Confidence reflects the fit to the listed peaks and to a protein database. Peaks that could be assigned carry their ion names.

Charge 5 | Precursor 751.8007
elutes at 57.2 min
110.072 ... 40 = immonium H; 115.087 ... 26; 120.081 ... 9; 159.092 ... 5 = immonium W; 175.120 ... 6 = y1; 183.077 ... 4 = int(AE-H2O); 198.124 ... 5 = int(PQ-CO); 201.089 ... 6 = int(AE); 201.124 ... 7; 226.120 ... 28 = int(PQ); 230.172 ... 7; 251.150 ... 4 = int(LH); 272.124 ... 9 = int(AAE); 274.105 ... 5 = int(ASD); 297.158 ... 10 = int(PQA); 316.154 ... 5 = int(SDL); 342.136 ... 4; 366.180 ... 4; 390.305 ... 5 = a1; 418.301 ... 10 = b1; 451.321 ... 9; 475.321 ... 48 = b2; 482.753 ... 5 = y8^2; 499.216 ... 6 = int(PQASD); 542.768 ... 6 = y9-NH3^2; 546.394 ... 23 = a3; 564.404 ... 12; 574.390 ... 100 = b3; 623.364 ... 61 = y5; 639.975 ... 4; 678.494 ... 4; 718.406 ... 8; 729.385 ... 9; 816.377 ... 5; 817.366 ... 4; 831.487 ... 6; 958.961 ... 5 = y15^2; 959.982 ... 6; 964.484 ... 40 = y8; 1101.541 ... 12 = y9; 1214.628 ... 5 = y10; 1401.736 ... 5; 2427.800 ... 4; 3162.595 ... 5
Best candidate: [TMTpro]-IGVPQASDLAAEAVVLHYTDWLHPEDPTHLR (confidence 90%)
Modifications: a TMTpro tag on the N-terminus
Formula: C164[13C]7H261N43[15N]2O50
Precursor error: +6.2 ppm
Matched intensity: 77%
Cleavages seen: 9 of 30
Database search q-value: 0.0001
From protein: Acetylcholinesterase (Ache, P21836)
Protein positions: 396-426
Species: Mus musculus

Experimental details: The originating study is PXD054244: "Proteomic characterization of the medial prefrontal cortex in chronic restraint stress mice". The sample analysed here came from Mus musculus. Sample conditions: material: medial prefrontal cortex. The proteins had been digested by trypsin. Acquisition was done on Orbitrap Fusion Lumos.